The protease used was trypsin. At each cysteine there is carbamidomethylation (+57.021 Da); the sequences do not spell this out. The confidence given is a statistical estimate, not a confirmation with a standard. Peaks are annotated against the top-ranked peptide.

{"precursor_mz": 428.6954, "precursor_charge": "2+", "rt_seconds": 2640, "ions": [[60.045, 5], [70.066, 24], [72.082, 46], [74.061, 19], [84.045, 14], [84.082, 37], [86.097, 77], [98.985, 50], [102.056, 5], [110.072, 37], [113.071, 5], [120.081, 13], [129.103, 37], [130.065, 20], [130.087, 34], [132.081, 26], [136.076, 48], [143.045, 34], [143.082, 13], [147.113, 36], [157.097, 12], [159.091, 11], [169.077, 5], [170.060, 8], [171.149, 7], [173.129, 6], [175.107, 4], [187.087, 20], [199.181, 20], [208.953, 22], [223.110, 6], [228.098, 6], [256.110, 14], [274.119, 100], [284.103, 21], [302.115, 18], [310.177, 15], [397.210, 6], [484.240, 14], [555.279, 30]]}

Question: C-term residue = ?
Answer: It is lysine (K).

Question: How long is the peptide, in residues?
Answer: Length: 7 residues.

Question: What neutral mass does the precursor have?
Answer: Subtract 1.00728 from the m/z and multiply the result by 2: 855.376 Da.

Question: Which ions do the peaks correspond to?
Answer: y1+ +K (147.113), y2+ +Y (310.177), y3+ +S (397.210), y4+ +S (484.240), y5+ +A (555.279), b2+ +DW (302.115), y1-H2O+ (129.103), y1-NH3+ (130.087), b2-H2O+ (284.103), a2+ (274.119), S immonium (60.045), K-NH3 immonium (84.082), Y immonium (136.076), W immonium (159.091)

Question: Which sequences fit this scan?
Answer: DWASSYK
Probability correct: 99%

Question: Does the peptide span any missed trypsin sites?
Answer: It has none.

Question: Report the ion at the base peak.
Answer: m/z 274.119 represents a2+, namely the first 2 residues (DW), charge 1+, minus CO.

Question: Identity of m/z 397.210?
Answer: The ion at m/z 397.210 is y3+, corresponding to the last 3 residues (SYK), charge 1+.